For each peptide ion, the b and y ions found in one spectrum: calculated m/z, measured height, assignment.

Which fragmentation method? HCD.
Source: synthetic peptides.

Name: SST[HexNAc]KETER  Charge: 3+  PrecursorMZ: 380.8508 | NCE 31
175.071 150 b2
175.119 220 y1
304.162 50 y2
331.677 230 y5²⁺
405.209 380 y3
534.252 999 y4
662.347 490 y5

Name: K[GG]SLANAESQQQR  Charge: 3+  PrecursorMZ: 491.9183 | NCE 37
175.119 190 y1
303.178 170 y2
314.674 10 b5²⁺
330.177 60 b2
431.236 360 y3
443.261 170 b3
514.298 190 b4
559.295 260 y4
586.289 10 b10²⁺
628.341 280 b5
646.327 999 y5
699.378 180 b6
775.369 200 y6
846.406 40 y7
960.449 20 y8

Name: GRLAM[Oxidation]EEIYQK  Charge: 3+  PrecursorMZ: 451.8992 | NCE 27
147.113 230 y1
199.629 30 b4²⁺
214.130 70 b2
219.621 10 y3²⁺
273.147 270 b5²⁺
275.171 240 y2
276.163 70 y4²⁺
327.214 110 b3
337.668 170 b6²⁺
398.251 849 b4
402.189 200 b7²⁺
405.206 80 y6²⁺
438.235 929 y3
458.731 30 b8²⁺
478.723 20 y7²⁺
540.263 10 b9²⁺
545.286 549 b5
551.319 999 y4
674.329 490 b6
680.361 340 y5
803.372 400 b7
809.404 320 y6
916.456 80 b8
1079.519 20 b9

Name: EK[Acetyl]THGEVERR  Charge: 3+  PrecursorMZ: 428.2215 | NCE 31
166.114 120 y2²⁺
175.119 170 y1
280.169 170 y4²⁺
300.155 90 b2
331.220 80 y2
373.201 599 y6²⁺
441.731 619 y7²⁺
492.254 999 y8²⁺
554.773 30 b9²⁺
577.307 100 y9²⁺
745.395 80 y6

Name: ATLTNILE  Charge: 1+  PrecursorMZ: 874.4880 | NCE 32
173.092 210 b2
261.145 340 y2
286.176 110 b3
387.224 440 b4
501.267 559 b5
614.351 999 b6
727.435 140 b7